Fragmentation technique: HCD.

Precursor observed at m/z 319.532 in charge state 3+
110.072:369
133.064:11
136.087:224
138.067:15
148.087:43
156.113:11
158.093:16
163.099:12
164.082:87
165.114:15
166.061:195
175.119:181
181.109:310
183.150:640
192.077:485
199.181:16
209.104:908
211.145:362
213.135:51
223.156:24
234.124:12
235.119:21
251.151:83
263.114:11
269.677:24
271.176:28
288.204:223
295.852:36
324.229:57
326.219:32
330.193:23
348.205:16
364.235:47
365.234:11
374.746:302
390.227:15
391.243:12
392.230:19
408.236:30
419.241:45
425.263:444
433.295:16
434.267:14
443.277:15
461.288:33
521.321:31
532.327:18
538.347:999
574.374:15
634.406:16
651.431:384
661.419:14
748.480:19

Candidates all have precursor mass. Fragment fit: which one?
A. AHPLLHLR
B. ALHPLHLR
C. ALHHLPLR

Best fit: A
b and y ions with a match: 14 for A, 9 for B and 3 for C.

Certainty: 99%
Ion assignments:
110.072 → imm. H
158.093 → y(1)-NH3
175.119 → y(1)
181.109 → a(2)
183.150 → int PL-CO
209.104 → b(2)
211.145 → int PL
213.135 → y(3) 2+
223.156 → int LH-CO
235.119 → int HP
251.151 → int LH
269.677 → y(4) 2+
271.176 → y(2)-NH3
288.204 → y(2)
295.852 → y(7) 3+
324.229 → int PLL
326.219 → y(5) 2+
348.205 → int HPL
364.235 → int LLH
374.746 → y(6) 2+
391.243 → a(4)
408.236 → y(3)-NH3
419.241 → b(4)
425.263 → y(3)
443.277 → y(7) 2+
461.288 → int HPLL
521.321 → y(4)-NH3
532.327 → b(5)
538.347 → y(4)
574.374 → int PLLHL
634.406 → y(5)-NH3
651.431 → y(5)
748.480 → y(6)